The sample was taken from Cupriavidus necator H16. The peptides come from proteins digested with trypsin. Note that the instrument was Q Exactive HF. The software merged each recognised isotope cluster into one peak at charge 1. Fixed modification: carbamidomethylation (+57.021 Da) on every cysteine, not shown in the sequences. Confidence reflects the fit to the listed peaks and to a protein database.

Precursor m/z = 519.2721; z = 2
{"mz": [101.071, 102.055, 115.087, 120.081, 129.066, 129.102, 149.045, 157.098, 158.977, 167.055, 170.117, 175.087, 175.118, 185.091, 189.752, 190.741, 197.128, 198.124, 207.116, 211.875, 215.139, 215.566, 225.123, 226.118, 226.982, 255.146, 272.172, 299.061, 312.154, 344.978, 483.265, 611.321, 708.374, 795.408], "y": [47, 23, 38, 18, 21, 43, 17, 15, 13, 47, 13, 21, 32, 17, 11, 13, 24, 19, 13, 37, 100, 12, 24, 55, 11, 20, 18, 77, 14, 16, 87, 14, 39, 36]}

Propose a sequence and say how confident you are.
1. EISPQPNPR	99%

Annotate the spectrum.
m/z 101.07: immonium Q
m/z 102.06: a1+
m/z 157.10: int SP-CO
m/z 175.12: y1+
m/z 185.09: int SP
m/z 198.12: int PQ-CO
m/z 215.14: a2+
m/z 225.12: b2-H2O+
m/z 226.12: int PQ
m/z 255.15: y2-NH3+
m/z 272.17: y2+
m/z 312.15: b3-H2O+
m/z 483.27: y4+
m/z 611.32: y5+
m/z 708.37: y6+
m/z 795.41: y7+

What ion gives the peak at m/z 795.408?
For m/z 795.408, the assignment is y7+: the last 7 residues (SPQPNPR), charge 1+.

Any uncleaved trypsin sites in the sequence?
No site was missed.

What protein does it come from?
Aspartokinase (lysC, Q0KCA5), residues 56 to 64.

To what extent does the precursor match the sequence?
Compared with the calculated m/z (519.2724), the error amounts to -0.5 ppm.